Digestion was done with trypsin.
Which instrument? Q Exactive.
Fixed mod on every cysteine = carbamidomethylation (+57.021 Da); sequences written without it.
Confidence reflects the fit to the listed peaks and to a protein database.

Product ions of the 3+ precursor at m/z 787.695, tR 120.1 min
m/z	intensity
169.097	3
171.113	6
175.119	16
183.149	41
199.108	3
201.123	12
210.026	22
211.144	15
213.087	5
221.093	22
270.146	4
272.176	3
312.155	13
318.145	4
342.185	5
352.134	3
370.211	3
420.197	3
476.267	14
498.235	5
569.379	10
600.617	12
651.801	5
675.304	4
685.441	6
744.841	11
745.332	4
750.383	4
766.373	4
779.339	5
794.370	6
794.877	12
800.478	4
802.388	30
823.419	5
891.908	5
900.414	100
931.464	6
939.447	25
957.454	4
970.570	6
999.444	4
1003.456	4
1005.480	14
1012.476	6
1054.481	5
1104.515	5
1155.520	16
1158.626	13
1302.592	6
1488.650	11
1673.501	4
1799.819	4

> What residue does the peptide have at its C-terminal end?
R, arginine.

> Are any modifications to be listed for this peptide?
No, there is none to report.

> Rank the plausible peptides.
1. YGMPIPDVWFTDHPNDVAMR	high, 99%

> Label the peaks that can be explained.
171.113,int VA
175.119,y(1)
183.149,int PI-CO
211.144,int PI
213.087,int PD
221.093,b(2)
312.155,int PDV
342.185,int MPI
352.134,b(3)
476.267,y(4)
498.235,int PDVW
651.801,y(11) 2+
744.841,y(12) 2+
794.370,y(13) 2+
794.877,y(13) 2+ 13C
802.388,y(7)
891.908,y(15)-NH3 2+
900.414,y(15) 2+
939.447,y(8)
1005.480,y(17) 2+
1054.481,y(9)
1155.520,y(10)
1302.592,y(11)
1799.819,y(15)

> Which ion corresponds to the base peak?
The peak at m/z 900.414 is y(15) 2+: the last 15 residues (PDVWFTDHPNDVAMR), charge 2+.

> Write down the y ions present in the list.
y1, y4, y7, y8, y9, y10, y11, y12, y13, y15 and y17.

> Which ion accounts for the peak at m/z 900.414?
The peak at m/z 900.414 is assigned to y(15) 2+, which represents the last 15 residues (PDVWFTDHPNDVAMR), charge 2+.

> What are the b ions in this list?
b2 and b3.